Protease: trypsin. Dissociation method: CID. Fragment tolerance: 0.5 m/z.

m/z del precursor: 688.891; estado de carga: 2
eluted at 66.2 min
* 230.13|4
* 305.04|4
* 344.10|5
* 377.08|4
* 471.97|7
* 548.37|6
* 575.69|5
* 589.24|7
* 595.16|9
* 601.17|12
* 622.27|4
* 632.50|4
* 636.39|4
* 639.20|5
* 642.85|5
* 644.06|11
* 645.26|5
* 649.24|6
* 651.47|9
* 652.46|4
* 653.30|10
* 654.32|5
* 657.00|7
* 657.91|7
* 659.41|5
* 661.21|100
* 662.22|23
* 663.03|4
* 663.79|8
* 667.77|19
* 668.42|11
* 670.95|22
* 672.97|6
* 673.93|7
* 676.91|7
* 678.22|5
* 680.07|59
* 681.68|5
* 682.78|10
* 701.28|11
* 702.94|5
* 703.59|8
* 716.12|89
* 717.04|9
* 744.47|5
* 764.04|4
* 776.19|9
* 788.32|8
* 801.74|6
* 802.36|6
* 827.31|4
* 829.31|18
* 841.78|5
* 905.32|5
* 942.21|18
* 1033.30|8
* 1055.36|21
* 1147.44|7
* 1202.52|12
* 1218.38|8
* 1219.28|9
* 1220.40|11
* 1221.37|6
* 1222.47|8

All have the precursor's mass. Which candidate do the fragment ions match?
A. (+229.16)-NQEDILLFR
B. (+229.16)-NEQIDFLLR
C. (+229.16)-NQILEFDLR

The answer is A, (+229.16)-NQEDILLFR. Matched b and y ions per candidate: 13 for A, 8 for B and 6 for C.

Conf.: 99%
Identified fragments: y5+ = 661.21, y6+ +D = 776.19, y7+ +E = 905.32, y8+ +Q = 1033.30, b1+ +(+229.16)-N = 344.10, b2+ +Q = 471.97, b3+ +E = 601.17, b4+ +D = 716.12, b5+ +I = 829.31, b6+ +L = 942.21, b7+ +L = 1055.36, b8+ +F = 1202.52, y2-NH3+ = 305.04, parent-H2O++ = 680.07, y5+ M+1 = 662.22, b4+ M+1 = 717.04